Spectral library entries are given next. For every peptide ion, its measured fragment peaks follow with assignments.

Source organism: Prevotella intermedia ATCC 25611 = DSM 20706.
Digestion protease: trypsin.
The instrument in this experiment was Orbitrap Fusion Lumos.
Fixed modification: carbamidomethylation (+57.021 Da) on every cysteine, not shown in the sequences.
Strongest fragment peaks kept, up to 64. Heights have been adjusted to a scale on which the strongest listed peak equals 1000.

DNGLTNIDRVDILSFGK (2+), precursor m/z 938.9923
110.071 = 116
120.081 = 450 <imm(F)>
129.102 = 551 <y1-H2O>
130.086 = 168 <y1-NH3>
136.076 = 253
147.113 = 346 <y1>
175.119 = 139
185.165 = 73
186.124 = 194 <y2-H2O>
197.129 = 63
201.123 = 83 <int(LS)>
204.134 = 920 <y2>
207.113 = 81
216.098 = 73 <int(TN)>
228.134 = 59 <int(NI)>
229.118 = 69 <int(ID)>
230.077 = 203 <b2>
269.088 = 66 <b3-H2O>
287.099 = 647 <b3>
351.203 = 660 <y3>
355.162 = 85
371.204 = 68 <int(DRV)>
372.188 = 100 <a4>
400.183 = 78 <b4>
438.235 = 766 <y4>
486.232 = 59 <int(DRVD)>
551.319 = 222 <y5>
598.290 = 89 <b11-H2O^2+>
607.294 = 129 <b11^2+>
664.403 = 165 <y6>
683.322 = 69
739.404 = 71 <y13^2+>
779.429 = 88 <y7>
814.406 = 124
824.457 = 76 <y15^2+>
881.478 = 179 <y16^2+>
927.488 = 60
929.987 = 124 <prec-H2O^2+>
930.483 = 192 <prec-NH3^2+>
943.479 = 71
999.486 = 108 <b9>
1034.599 = 158 <y9>
1098.556 = 157 <b10>
1109.592 = 70
1149.626 = 120 <y10>
1196.557 = 138 <b11-NH3>
1213.580 = 1000 <b11>
1262.707 = 81 <y11>
1324.720 = 65
1326.665 = 329 <b12>
1376.749 = 205 <y12>
1411.753 = 271 <a13>
1439.746 = 374 <b13>
1460.786 = 66 <y13-NH3>
1477.798 = 285 <y13>
1480.772 = 84
1481.769 = 86
1508.770 = 213 <b14-H2O>
1526.779 = 263 <b14>
1645.852 = 234 <a15>
1673.845 = 120 <b15>
1730.865 = 80 <b16>
1731.873 = 95 <b16 isotope>
1748.887 = 92
Match confidence: 0.99

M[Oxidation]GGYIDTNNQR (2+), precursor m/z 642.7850
88.347 = 54
91.292 = 53
91.967 = 66
93.052 = 59
102.277 = 71
110.071 = 367
129.102 = 469
130.086 = 105
134.262 = 78
136.075 = 253 <imm(Y)>
136.768 = 92
146.369 = 109
147.113 = 352
175.119 = 354 <y1>
177.069 = 143 <a2>
178.242 = 400
180.027 = 108
205.064 = 685 <b2>
209.103 = 187
209.518 = 102
214.118 = 341
228.580 = 128
229.387 = 100
235.120 = 181
245.645 = 102
262.086 = 446 <b3>
262.139 = 175
282.649 = 115
288.098 = 113
328.153 = 167
361.149 = 140 <b4-CH4SO>
391.975 = 125
397.154 = 372
453.315 = 132
531.263 = 136 <y4>
556.299 = 117
583.320 = 223
597.627 = 115
597.786 = 155
616.614 = 141
621.610 = 224
632.312 = 559 <y5>
729.325 = 164 <y6-H2O>
747.339 = 1000 <y6>
796.421 = 173
844.945 = 142
860.424 = 735 <y7>
931.222 = 153
1023.487 = 294 <y8>
1080.506 = 180 <y9>
1137.540 = 139
1147.501 = 190
Match confidence: 0.99